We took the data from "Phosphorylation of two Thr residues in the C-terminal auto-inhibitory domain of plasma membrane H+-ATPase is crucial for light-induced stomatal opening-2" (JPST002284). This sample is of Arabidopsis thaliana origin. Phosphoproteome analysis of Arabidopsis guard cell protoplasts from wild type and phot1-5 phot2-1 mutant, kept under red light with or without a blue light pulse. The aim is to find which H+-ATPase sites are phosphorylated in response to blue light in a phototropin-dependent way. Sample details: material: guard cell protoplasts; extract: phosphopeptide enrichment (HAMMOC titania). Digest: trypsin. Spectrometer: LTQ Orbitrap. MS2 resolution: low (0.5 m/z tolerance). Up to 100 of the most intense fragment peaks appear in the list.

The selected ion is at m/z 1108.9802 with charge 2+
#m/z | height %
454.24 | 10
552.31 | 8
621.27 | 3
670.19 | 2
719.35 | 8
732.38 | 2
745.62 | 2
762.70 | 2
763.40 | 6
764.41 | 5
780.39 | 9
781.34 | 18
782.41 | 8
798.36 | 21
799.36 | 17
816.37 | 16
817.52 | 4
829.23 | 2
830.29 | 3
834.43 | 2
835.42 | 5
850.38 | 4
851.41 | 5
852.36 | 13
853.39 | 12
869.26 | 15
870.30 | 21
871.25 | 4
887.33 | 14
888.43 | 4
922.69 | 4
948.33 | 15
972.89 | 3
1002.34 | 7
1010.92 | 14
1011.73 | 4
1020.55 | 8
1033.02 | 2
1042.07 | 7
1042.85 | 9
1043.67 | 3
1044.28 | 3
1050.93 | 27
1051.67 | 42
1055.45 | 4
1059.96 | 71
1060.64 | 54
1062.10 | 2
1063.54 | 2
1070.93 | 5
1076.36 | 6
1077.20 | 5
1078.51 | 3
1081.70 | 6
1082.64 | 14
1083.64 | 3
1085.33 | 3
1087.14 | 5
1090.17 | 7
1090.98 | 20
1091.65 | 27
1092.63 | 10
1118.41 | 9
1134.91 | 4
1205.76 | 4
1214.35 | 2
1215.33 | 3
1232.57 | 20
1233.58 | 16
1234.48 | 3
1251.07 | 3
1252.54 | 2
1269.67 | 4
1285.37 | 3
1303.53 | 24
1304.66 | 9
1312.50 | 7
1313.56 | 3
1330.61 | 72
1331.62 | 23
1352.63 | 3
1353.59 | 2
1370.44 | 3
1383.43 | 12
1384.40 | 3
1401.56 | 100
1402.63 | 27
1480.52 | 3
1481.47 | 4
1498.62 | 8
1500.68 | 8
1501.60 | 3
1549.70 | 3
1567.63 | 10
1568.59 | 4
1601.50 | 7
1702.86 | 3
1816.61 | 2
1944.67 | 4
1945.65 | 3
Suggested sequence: NGTQNTTVAPDGLTQS(ph)PS(ph)LR (confidence 0.99)
Mods: phosphorylation on S16 and phosphorylation on S18
Molecular formula: C84H143N27O39P2
Theoretical neutral mass: 2215.9512 Da
Explained intensity: 56%
Bond coverage: 9 of 19
Protein's organism: Arabidopsis thaliana
Observed mass: 2215.946 Da
Labelled peaks: y4-H3PO4 454.24; y4 552.31; y5-H3PO4 621.27; y5 719.35; b8-H2O 798.36; b8 816.37; b8 13C 817.52; y6-H2O 829.23; y6-NH3 830.29; y7-H3PO4 850.38; y15++ 852.36; b9-H2O 869.26; b9-NH3 870.30; b9-NH3 13C 871.25; b9 887.33; b9 13C 888.43; y7 948.33; y9-H3PO4 1020.55; y19++ 1051.67; p-H3PO4++ 1059.96; y9 1118.41; y11-H3PO4 1232.57; b13-NH3 1252.54; b13 1269.67; y12-H3PO4 1303.53; y12-H3PO4 13C 1304.66; y11-H2O 1312.50; y11 1330.61; y11 13C 1331.62; b14-H2O 1352.63; y12 1401.56; b15 1498.62; y13 1500.68; y13 13C 1501.60; b16-H3PO4 1567.63; b16-H3PO4 13C 1568.59; y15 1702.86